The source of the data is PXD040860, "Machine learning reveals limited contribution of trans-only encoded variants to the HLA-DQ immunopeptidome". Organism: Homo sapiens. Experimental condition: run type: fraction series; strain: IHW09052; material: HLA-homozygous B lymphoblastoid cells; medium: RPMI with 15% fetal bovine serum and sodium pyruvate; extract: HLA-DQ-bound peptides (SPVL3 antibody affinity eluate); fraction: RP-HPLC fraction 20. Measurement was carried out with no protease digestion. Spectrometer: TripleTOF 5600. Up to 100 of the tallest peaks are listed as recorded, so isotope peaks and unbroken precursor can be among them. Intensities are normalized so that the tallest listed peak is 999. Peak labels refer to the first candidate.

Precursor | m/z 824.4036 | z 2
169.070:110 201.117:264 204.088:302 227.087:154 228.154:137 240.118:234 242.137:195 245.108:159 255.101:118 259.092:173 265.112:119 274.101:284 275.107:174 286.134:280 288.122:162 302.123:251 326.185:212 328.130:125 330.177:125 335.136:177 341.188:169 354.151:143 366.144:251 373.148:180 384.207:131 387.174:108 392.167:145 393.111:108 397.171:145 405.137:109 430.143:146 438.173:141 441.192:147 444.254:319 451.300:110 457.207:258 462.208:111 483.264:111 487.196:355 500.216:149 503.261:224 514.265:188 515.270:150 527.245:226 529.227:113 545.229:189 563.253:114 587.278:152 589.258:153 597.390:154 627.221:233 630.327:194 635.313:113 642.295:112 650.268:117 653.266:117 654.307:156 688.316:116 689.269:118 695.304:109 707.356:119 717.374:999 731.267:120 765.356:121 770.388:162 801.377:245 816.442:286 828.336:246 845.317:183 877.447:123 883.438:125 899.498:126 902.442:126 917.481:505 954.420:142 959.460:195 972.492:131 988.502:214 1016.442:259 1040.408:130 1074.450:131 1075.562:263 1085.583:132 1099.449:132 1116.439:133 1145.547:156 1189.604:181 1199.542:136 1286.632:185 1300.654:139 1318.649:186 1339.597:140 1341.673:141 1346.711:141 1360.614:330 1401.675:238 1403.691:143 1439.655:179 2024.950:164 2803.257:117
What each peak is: 444.25: y4, 717.37: y6, 816.44: y7, 917.48: y8, 1075.56: y10, 1189.60: y11, 1318.65: y12, 1401.68: y13-H2O
Likeliest peptide: DITENSATVSWRAPT
Assignment confidence: 99%
Mods: none
Molecular formula: C70H110N20O26
Theoretical neutral mass: 1646.7900 Da
Precursor mass error: +1.6 ppm
Matched intensity: 16%
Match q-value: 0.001
Species: Homo sapiens
Stretches of unproven order: D1-T3, S6-A7, S10-W11, R12-T15